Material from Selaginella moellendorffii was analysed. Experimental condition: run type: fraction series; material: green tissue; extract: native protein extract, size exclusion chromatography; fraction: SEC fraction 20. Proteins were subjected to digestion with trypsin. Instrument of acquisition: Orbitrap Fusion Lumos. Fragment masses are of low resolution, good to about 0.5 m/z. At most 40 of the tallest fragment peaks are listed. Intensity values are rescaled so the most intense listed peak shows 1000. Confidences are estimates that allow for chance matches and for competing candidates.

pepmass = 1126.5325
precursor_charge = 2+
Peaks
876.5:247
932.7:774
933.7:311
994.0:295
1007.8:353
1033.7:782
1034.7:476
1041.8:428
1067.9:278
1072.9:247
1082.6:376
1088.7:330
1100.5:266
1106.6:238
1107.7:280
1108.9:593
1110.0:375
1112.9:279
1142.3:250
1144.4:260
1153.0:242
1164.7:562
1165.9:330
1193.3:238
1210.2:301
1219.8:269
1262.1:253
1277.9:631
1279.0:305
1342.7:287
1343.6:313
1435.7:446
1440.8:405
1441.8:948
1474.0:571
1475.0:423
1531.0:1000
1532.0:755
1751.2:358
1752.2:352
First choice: WDTVGYGPVLMTPSFHPGQY (75%); or none of these (25%)
Precursor neutral mass: 2251.050 Da
Fragment matches: 932.7 = y8 | 1033.7 = y9 | 1164.7 = y10 | 1277.9 = y11 | 1474.0 = y13 | 1531.0 = y14 | 1751.2 = y16 | 1088.7 = b10 | 1219.8 = b11 | 933.7 = y8 isotope | 1034.7 = y9 isotope | 1165.9 = y10 isotope | 1279.0 = y11 isotope | 1475.0 = y13 isotope | 1532.0 = y14 isotope | 1752.2 = y16 isotope